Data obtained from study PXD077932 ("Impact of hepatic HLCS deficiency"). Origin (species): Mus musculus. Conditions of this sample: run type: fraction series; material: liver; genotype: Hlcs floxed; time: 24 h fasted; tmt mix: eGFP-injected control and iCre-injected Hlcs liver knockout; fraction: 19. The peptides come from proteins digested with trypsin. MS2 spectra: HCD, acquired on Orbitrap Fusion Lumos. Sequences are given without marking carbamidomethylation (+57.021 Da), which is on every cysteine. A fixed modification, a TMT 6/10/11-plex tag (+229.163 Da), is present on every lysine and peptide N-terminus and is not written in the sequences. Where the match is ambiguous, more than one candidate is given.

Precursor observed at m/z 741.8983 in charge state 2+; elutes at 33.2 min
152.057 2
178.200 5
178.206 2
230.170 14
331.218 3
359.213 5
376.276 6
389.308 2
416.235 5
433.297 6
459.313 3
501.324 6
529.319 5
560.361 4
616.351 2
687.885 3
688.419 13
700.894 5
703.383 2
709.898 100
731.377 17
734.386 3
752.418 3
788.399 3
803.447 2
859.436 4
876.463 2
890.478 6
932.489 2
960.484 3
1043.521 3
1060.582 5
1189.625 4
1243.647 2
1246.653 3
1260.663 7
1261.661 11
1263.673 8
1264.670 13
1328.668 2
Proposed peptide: EGISDGATM[+15.9949]K
Est. probability: 99%
Modifications: oxidation on M9; Share of listed intensity explained: 74%; Bond coverage: 9 of 9; Observed mass: 1481.782 Da; Stretches of unproven order: none
Identified fragments:
mz,ion
376.276,y1
752.418,y5
359.213,b1
416.235,b2
529.319,b3
616.351,b4
731.377,b5
788.399,b6
859.436,b7
960.484,b8
459.313,y2-CH4SO
560.361,y3-CH4SO
688.419,y5-CH4SO
803.447,y6-CH4SO
890.478,y7-CH4SO
1060.582,y9-CH4SO
1043.521,b9-CH4SO
331.218,a1
501.324,a3
703.383,a5
932.489,a8
709.898,p-CH4SO++
230.170,cleaved tag